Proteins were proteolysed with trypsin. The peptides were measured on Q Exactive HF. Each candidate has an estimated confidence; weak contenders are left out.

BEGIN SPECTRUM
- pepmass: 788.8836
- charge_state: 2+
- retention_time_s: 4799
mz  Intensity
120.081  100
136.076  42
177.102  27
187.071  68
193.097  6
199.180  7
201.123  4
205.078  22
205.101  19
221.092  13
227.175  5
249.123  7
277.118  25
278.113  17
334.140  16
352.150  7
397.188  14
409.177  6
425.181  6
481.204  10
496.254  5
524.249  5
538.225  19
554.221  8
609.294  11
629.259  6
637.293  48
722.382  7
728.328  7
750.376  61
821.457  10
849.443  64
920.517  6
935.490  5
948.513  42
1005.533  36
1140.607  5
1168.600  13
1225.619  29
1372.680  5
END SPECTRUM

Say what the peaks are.
352.150: y3 +FEG; 629.259: y6 +GYG; 728.328: y7 +V; 481.204: b4; 538.225: b5 +G; 637.293: b6 +V; 750.376: b7 +L; 849.443: b8 +V; 948.513: b9 +V; 1005.533: b10 +G; 1168.600: b11 +Y; 1225.619: b12 +G; 1372.680: b13 +F; 187.071: y2-H2O; 334.140: y3-H2O; 554.221: y5-H2O; 201.123: a2; 609.294: a6; 722.382: a7; 920.517: a9; 1140.607: a11; 193.097: GY-CO internal; 221.092: GY internal; 249.123: FE-CO internal; 277.118: FE internal; 278.113: GYG internal; 425.181: GYGF internal; 120.081: imm. F; 136.076: imm. Y

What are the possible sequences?
DLDHGVLVVGYGFEG
Confidence: almost certain
Lower-ranked matches: nothing close

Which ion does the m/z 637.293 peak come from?
m/z 637.293: b6, the first 6 residues (DLDHGV), charge 1+.